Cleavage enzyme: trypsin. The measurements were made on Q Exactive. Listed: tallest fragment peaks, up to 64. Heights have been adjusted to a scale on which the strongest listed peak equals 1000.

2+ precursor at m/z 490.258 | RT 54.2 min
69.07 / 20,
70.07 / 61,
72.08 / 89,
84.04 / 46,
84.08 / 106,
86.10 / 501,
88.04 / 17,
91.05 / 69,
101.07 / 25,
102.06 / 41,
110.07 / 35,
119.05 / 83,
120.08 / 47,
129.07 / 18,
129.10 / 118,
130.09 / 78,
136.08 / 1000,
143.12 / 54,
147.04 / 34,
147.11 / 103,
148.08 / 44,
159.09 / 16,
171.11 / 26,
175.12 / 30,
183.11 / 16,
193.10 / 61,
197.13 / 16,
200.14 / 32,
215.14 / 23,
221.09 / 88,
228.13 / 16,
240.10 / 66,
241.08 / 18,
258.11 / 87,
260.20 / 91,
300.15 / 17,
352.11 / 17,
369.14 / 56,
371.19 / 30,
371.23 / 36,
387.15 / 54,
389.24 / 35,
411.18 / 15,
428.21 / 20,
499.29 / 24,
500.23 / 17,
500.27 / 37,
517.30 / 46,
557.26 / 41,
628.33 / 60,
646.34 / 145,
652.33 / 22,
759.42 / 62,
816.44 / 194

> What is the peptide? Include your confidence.
YGIEQEIK [very strong]

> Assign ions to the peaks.
  84.04 immonium E-H2O
  84.08 immonium K-NH3
  86.10 immonium L/I
  101.07 immonium Q
  102.06 immonium E
  129.10 y1-H2O
  130.09 y1-NH3
  136.08 immonium Y
  143.12 GI-CO internal
  147.11 y1
  171.11 GI internal
  193.10 a2
  221.09 b2
  240.10 EQ-H2O internal
  258.11 EQ internal
  260.20 y2
  300.15 GIE internal
  369.14 EQE-H2O internal
  371.23 y3-H2O
  387.15 EQE internal
  389.24 y3
  428.21 GIEQ internal
  499.29 y4-H2O
  500.23 IEQE internal
  500.27 y4-NH3
  517.30 y4
  628.33 y5-H2O
  646.34 y5
  759.42 y6
  816.44 y7

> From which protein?
Uncharacterized protein (MEDL_41730, A0A8S3T5R7), residues 258 to 265; the same sequence is also encoded elsewhere (other genes: 2).

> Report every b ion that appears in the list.
b2.

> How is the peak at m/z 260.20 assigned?
m/z 260.20 is labelled y2, which refers to the last 2 residues (IK), charge 1+.